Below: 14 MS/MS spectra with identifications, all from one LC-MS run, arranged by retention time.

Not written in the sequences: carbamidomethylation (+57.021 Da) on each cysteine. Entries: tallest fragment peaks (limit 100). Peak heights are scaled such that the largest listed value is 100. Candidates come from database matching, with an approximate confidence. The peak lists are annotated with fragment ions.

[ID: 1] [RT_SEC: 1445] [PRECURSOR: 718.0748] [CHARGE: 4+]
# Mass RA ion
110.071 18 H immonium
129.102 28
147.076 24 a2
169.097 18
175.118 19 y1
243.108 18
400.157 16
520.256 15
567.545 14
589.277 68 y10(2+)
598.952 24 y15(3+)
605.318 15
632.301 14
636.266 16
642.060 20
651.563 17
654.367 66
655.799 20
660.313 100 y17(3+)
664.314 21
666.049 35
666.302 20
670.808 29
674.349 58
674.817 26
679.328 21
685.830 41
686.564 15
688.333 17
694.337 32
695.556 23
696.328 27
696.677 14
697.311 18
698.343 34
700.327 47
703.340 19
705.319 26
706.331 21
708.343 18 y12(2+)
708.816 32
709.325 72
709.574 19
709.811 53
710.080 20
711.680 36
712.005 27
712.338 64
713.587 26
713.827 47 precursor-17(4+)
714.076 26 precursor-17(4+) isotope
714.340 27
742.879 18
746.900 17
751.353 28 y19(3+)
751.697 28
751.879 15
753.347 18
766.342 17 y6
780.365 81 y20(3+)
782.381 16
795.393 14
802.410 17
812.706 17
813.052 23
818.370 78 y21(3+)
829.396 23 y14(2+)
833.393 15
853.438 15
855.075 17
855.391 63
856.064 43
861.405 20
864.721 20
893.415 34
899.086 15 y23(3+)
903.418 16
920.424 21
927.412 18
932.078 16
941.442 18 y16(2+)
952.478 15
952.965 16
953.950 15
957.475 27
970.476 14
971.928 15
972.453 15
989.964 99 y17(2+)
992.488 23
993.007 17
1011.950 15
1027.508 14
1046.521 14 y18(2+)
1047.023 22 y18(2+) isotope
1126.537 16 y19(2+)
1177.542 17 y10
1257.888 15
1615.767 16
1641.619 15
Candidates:
1. SSNQNSCLPSHELTHPGEKLCTCGR (0.99)
Modified residues: only the fixed ones; Residues the ladder does not order: N3-Q4, E12-L13, T14-H15, P16-K19, L20-G24

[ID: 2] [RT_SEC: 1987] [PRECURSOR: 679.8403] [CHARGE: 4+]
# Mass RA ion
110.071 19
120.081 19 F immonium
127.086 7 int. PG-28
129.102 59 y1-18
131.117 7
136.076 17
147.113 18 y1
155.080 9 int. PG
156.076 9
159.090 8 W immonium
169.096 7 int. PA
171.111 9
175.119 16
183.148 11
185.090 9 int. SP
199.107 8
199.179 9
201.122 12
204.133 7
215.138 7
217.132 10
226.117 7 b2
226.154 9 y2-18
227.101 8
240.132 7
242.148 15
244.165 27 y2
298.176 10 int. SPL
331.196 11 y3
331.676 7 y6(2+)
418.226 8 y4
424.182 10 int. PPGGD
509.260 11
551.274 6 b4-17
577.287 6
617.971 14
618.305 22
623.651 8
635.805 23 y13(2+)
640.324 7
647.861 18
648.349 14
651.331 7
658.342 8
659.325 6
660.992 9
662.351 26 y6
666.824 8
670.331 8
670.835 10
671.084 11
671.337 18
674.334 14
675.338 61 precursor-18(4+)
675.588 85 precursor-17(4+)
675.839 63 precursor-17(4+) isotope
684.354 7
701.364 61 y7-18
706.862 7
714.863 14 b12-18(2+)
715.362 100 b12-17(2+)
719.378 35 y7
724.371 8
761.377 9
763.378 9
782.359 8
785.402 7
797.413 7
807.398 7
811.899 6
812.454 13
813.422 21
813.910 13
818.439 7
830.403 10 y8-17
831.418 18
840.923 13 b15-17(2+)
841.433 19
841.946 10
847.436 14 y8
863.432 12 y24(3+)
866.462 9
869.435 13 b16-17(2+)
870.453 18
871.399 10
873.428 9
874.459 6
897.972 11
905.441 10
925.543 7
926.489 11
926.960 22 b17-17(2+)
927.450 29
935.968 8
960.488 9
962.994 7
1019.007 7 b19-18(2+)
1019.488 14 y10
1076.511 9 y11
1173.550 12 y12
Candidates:
1. QPWRPPACRSPLPPGGDQGPFSSPK (0.99)
Modified residues: only the fixed ones; Residues the ladder does not order: W3-L12, G16-D17, P20-F21

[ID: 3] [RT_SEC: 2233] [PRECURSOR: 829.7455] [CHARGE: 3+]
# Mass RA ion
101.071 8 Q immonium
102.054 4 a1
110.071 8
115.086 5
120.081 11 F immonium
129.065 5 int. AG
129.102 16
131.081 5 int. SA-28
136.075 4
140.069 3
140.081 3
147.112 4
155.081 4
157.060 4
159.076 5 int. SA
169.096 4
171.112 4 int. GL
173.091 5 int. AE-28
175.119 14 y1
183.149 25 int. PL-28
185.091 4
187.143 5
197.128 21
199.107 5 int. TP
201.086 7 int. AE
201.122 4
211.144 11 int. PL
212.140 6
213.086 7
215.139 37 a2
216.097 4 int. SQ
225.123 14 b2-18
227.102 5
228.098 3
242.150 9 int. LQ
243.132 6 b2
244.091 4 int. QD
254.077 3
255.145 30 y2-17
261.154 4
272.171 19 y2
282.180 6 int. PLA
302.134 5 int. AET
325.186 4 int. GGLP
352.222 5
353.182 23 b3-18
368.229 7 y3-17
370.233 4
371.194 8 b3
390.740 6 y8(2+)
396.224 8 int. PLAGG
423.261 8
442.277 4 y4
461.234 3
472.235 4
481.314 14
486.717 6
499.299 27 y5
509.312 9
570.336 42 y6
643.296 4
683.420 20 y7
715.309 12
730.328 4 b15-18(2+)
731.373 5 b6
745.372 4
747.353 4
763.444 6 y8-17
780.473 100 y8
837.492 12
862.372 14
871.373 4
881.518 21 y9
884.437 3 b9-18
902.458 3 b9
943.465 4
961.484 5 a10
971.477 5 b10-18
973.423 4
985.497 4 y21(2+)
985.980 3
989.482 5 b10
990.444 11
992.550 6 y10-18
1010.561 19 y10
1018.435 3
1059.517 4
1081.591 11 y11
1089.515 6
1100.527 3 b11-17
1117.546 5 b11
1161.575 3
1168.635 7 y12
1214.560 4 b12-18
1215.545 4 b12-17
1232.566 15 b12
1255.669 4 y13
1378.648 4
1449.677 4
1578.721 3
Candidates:
1. ELQFGRGGGSQDSSAETPLAGGLPR (0.99)
Modified residues: none; Residues the ladder does not order: E1-L2, G5-R6, G22-L23

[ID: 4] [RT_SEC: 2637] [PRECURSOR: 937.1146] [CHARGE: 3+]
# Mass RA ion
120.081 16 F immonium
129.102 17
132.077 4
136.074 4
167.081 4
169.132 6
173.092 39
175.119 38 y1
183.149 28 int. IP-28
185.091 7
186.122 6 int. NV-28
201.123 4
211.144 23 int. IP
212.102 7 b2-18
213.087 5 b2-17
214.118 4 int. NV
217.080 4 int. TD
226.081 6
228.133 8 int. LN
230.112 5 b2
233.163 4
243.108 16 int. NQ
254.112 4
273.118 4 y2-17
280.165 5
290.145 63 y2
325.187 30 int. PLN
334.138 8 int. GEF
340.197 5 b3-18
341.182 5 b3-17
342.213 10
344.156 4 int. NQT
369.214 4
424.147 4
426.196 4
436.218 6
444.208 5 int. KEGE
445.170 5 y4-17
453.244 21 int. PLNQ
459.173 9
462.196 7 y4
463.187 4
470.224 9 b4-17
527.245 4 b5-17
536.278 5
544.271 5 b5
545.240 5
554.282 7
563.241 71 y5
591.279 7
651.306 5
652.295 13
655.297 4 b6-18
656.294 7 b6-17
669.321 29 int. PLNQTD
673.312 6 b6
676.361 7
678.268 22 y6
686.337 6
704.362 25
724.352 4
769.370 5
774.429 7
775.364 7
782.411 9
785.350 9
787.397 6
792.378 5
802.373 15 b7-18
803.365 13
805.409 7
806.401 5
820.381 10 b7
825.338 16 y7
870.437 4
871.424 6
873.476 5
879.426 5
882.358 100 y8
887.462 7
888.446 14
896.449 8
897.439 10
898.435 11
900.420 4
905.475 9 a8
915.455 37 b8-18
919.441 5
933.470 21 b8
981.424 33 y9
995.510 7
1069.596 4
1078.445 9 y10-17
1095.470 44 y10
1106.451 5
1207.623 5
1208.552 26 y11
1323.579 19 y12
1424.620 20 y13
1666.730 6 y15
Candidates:
1. QTKEGEFIPLNQTDINVGFDTGDDR (0.99)
Modified residues: none; Residues the ladder does not order: Q1-T2, K3-G5, P9-L10, N11-Q12, G22-D23

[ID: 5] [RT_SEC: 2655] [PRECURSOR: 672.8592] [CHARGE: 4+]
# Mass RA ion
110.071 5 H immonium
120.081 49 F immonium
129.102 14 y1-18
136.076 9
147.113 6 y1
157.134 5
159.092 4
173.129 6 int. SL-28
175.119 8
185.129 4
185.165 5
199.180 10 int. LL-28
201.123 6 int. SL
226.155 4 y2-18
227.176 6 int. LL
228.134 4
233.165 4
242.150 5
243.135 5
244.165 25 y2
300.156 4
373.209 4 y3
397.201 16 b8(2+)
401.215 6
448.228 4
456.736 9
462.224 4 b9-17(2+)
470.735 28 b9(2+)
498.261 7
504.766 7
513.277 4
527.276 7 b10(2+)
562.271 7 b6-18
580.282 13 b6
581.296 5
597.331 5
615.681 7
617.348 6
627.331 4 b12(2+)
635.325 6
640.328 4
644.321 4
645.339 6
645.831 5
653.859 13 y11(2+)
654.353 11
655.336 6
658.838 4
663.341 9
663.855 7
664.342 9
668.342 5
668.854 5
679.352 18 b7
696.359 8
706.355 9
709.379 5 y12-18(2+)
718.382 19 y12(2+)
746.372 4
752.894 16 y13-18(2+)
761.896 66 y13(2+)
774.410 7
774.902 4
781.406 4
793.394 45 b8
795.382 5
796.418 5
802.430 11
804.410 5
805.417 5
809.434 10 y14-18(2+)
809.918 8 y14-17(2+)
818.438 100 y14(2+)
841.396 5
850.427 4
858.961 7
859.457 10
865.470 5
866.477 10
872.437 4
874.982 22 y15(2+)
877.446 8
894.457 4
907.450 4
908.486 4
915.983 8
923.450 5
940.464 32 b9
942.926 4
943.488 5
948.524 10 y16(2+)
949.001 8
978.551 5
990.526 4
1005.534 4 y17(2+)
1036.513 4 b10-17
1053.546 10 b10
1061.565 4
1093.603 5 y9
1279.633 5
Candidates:
1. NGHASLVNFLLSENVDLHQKVEPK (0.99)
Modified residues: none; Residues the ladder does not order: N1-L6, N14-V15, D16-V21

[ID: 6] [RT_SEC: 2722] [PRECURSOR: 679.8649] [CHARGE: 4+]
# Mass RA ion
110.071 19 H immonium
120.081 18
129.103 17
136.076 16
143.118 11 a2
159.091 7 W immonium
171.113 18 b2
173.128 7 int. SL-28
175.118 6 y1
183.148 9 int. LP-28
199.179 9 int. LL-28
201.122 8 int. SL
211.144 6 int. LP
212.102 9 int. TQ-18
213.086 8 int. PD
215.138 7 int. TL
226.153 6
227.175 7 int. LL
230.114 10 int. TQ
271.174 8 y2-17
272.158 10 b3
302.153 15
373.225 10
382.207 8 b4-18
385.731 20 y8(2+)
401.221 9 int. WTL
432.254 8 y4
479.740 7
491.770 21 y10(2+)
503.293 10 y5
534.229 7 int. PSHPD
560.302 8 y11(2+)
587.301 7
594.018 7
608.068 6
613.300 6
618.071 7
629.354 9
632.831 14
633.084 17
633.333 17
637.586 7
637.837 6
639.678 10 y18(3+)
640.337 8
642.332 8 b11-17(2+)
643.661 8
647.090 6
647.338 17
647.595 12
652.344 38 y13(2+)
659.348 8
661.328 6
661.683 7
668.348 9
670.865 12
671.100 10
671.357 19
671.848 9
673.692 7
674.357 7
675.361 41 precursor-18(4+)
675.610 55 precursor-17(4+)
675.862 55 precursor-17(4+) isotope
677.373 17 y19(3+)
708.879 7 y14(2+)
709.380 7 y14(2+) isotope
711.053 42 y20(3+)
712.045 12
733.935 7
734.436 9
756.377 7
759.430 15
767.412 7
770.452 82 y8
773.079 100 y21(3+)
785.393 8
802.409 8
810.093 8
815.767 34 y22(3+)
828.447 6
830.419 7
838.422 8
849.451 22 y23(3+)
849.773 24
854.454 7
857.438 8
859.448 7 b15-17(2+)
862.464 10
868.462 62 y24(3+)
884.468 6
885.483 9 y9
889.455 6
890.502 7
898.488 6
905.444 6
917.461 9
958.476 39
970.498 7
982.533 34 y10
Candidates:
1. LGTQWTLARCLLPSHPDPGLAGSLR (0.99)
Modified residues: only the fixed ones; Residues the ladder does not order: A8-L11, P13-S14, P18-L20, G22-L24

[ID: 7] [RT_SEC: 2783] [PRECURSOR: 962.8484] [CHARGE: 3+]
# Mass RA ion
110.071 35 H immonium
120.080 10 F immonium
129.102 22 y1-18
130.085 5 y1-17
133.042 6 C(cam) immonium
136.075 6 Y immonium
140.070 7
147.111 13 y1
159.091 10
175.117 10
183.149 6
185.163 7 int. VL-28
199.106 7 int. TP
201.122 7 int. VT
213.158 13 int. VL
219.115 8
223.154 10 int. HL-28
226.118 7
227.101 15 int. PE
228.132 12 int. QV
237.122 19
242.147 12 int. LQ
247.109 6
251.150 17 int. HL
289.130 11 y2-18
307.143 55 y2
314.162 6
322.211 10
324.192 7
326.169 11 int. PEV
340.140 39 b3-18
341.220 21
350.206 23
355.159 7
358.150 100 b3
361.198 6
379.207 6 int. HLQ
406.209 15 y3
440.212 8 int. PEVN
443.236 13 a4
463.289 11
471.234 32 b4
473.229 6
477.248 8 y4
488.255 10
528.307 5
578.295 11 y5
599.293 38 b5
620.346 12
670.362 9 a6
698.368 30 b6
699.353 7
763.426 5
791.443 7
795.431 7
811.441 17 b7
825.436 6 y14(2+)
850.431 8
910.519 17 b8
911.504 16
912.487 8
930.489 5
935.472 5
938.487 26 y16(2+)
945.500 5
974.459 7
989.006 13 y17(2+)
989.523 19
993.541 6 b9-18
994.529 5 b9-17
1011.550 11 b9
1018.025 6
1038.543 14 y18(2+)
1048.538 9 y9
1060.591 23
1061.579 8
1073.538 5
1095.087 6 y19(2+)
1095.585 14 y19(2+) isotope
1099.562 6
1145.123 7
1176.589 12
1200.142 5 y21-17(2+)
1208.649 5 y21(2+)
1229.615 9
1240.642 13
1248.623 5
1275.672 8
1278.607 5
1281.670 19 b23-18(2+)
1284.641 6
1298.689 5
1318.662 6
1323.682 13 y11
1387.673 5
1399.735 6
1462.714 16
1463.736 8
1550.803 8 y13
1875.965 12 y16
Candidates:
1. GYHLQVLVTPEVNLFQSRNITAVCK (0.99)
Modified residues: only the fixed ones; Residues the ladder does not order: G1-H3, P10-E11, N13-L14, F15-Q16, S17-I20

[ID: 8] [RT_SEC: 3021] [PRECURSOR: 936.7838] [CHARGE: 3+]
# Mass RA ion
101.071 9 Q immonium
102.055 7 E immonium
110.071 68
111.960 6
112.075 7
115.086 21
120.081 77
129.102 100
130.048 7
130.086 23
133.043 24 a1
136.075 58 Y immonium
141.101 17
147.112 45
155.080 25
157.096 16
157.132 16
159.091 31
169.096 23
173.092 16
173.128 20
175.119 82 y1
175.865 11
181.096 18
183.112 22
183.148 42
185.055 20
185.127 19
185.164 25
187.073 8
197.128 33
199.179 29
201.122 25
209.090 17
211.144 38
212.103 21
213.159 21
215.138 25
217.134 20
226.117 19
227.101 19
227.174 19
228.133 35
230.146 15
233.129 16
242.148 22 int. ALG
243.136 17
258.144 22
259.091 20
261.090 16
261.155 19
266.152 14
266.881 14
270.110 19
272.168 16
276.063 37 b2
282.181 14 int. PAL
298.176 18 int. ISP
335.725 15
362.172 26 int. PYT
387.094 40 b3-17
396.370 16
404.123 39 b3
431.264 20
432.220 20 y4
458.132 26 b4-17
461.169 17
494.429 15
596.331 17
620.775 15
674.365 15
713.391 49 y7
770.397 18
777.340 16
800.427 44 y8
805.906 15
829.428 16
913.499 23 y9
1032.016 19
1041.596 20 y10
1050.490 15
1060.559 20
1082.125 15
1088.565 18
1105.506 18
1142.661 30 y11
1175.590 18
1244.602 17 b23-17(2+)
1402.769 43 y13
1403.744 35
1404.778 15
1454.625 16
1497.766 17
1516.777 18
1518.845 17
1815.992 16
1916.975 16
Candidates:
1. CDQAALMMEELNPYTKISPALGAER (0.90)
Modified residues: only the fixed ones; Residues the ladder does not order: C1-D2, A4-N12, P13-Y14, P19-L21, G22-E24

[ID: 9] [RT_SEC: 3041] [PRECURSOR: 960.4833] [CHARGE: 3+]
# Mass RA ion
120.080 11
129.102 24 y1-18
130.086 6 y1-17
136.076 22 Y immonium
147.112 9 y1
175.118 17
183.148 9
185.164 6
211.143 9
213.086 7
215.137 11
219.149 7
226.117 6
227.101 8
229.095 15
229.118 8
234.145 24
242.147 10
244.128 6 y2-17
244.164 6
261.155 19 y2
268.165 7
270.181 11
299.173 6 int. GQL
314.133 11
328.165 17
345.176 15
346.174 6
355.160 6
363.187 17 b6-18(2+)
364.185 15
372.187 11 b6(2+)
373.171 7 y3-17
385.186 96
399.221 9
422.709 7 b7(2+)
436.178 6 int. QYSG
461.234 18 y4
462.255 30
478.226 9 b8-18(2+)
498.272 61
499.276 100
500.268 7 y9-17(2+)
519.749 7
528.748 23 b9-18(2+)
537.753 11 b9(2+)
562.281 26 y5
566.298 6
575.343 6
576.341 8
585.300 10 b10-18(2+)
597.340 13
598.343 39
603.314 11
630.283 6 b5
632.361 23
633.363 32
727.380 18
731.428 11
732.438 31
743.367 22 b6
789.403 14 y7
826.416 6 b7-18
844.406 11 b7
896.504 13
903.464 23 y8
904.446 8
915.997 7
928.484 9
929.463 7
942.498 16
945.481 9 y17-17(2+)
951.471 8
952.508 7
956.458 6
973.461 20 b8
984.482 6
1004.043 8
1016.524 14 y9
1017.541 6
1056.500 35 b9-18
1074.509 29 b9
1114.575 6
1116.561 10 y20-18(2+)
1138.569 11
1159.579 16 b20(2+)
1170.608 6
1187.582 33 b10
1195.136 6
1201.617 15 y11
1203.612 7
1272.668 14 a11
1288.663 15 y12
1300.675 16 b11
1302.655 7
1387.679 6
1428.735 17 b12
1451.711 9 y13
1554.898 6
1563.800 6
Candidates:
1. RNEETLTETILQYSGQLNNLTAENK (0.99)
Modified residues: none; Residues the ladder does not order: R1-T5, G15-Q16, N19-L20, A22-E23

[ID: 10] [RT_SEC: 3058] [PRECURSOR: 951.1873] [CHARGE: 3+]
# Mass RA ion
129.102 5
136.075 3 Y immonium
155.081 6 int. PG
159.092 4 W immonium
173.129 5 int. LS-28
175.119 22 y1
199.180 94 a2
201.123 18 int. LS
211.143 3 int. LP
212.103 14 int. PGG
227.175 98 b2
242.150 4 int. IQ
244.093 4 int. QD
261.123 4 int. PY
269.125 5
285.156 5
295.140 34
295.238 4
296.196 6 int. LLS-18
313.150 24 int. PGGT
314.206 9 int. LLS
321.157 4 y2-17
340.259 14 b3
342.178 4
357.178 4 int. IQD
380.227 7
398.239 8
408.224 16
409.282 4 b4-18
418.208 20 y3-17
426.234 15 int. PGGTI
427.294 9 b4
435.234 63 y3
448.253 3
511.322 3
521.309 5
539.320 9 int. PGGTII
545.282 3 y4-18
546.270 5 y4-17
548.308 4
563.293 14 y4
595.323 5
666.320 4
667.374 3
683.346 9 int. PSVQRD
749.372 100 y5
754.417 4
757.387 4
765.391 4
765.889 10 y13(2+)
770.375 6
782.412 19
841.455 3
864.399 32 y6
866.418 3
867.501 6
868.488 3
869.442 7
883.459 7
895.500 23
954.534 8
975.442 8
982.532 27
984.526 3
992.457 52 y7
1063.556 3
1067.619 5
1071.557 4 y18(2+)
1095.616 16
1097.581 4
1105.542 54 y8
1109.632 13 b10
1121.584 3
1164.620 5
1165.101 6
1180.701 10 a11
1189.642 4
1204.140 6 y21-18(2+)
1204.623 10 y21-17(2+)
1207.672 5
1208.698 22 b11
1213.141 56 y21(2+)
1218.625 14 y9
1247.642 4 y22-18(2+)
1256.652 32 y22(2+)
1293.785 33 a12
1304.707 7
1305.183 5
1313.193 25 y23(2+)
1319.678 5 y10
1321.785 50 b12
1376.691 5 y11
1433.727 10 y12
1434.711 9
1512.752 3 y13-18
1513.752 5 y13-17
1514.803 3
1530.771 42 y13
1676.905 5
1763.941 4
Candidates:
1. LLLSPSVQRDVLPGGTIIQDWQPYR (0.99)
Modified residues: none; Residues the ladder does not order: P5-V7, Q8-D10, P23-Y24

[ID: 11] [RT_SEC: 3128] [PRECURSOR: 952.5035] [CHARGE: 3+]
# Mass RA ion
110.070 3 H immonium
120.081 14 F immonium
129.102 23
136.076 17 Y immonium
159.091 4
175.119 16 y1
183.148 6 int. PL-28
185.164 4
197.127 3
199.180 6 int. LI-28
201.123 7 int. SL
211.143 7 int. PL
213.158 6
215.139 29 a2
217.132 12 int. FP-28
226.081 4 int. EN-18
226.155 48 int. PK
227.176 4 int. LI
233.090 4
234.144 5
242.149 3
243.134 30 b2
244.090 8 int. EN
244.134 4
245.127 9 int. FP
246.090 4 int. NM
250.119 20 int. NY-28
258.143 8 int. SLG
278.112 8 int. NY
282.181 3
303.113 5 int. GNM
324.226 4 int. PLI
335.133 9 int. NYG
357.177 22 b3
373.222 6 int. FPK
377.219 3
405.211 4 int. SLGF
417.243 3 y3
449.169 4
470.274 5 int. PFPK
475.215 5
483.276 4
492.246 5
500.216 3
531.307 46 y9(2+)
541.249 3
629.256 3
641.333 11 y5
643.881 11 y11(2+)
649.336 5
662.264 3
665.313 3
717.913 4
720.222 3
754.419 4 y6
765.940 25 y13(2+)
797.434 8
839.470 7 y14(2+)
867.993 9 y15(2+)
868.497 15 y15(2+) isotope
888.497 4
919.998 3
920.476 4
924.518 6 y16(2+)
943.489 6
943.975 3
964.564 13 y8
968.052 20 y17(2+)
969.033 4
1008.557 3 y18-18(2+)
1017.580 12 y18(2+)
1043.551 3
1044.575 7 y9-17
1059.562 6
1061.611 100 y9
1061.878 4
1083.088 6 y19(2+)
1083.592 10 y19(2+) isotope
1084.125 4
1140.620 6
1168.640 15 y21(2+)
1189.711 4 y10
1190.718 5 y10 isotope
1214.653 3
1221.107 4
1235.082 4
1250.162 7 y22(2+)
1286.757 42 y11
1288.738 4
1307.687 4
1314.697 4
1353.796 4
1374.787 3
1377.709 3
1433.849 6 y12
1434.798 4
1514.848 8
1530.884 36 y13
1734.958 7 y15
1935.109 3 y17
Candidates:
1. LENYGNMVSLGFPFPKPPLISHLER (0.99)
Modified residues: none; Residues the ladder does not order: L1-E2, G5-N6, P18-L19, S21-H22, L23-E24

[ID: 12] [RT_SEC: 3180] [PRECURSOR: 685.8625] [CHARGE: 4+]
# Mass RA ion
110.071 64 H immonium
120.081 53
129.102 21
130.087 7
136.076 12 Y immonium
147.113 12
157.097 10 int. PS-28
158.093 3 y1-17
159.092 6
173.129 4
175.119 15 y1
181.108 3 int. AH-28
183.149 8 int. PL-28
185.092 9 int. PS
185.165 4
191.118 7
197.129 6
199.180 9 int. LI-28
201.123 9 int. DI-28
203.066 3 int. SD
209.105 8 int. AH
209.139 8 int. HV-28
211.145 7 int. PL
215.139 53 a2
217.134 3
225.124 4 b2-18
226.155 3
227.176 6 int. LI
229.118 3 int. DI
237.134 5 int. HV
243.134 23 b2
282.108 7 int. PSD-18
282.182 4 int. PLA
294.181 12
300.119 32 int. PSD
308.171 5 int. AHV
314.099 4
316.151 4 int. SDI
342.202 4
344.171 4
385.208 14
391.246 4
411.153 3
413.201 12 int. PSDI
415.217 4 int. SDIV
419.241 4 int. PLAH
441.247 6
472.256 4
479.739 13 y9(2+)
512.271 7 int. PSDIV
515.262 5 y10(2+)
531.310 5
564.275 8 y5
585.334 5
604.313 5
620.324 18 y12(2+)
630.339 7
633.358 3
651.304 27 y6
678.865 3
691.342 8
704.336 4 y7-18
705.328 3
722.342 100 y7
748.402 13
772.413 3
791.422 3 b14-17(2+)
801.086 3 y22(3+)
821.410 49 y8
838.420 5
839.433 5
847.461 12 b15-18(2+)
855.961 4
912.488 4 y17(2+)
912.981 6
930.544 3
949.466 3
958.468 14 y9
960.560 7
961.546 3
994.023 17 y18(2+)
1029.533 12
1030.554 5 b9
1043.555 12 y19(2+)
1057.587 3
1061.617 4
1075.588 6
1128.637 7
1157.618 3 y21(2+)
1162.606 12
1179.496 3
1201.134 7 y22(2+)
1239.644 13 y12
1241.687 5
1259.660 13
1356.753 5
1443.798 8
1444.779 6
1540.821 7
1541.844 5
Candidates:
1. LEPSDIVYLIRSDPLAHVASSSQSR (0.99)
Modified residues: none; Residues the ladder does not order: L1-E2, D5-I6, I10-D13, P14-L15, S21-S24

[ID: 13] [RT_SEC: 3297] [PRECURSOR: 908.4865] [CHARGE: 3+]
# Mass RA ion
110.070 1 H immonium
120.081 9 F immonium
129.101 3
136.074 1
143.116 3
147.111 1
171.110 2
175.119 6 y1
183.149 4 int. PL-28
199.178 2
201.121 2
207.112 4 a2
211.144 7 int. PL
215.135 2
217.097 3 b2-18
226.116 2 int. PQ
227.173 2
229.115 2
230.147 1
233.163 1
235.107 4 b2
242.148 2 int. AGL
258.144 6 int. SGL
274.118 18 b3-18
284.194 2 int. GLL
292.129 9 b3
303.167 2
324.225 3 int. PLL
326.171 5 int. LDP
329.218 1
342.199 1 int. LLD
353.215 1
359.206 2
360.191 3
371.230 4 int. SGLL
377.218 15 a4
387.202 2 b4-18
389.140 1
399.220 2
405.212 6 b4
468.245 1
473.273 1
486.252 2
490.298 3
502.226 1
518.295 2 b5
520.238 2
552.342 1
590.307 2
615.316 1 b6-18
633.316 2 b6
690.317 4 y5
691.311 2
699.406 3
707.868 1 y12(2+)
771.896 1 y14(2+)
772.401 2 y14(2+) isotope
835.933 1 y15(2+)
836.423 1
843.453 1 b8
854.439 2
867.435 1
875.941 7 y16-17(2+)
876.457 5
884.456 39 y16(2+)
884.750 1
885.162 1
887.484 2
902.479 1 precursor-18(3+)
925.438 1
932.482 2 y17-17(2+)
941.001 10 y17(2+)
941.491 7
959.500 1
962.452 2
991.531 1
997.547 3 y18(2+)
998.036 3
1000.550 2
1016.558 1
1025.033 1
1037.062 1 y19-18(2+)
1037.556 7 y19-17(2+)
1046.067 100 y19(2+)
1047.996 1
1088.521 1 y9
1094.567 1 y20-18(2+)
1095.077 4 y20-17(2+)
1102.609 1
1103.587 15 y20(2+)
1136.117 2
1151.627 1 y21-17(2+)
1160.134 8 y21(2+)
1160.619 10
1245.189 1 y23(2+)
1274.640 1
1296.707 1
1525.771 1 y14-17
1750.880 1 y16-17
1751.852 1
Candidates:
1. FSGLLDPLLPQGAGLRLVGEAFHCR (0.99)
Modified residues: only the fixed ones; Residues the ladder does not order: F1-S2, G12-A13, G14-R16, L17-E20, A21-C24

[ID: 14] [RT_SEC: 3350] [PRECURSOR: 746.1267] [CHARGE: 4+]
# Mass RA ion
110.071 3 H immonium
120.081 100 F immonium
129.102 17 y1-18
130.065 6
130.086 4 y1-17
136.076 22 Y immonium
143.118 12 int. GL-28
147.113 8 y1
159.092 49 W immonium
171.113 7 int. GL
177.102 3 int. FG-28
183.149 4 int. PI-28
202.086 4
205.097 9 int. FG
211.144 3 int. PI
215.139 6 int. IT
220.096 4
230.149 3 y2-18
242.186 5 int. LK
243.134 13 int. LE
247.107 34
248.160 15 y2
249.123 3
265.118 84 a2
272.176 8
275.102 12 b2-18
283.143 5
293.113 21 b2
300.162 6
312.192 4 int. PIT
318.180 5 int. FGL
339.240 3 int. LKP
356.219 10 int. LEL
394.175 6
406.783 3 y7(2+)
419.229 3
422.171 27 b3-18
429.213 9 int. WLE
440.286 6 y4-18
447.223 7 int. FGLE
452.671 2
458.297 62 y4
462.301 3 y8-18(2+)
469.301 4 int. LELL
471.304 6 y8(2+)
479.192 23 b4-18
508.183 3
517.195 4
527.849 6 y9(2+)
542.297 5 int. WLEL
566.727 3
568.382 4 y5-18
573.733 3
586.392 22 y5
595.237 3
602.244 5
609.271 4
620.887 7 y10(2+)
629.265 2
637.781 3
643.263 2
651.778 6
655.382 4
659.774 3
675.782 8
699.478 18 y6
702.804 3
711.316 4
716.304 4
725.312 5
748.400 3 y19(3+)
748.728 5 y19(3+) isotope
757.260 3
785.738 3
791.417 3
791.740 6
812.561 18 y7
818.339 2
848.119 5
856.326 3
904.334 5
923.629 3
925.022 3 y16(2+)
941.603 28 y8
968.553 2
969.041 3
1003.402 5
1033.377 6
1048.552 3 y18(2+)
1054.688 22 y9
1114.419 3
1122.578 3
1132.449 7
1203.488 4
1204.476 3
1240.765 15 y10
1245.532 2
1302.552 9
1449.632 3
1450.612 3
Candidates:
1. EYFGLEFCSHSGNNVWLELLKPITK (0.99)
Modified residues: only the fixed ones; Residues the ladder does not order: E1-Y2, F3-E6, C8-S9, H10-V15, P22-I23

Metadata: Sample conditions: run type: standard. Fragmentation | HCD. These are synthetic peptides, not a digest.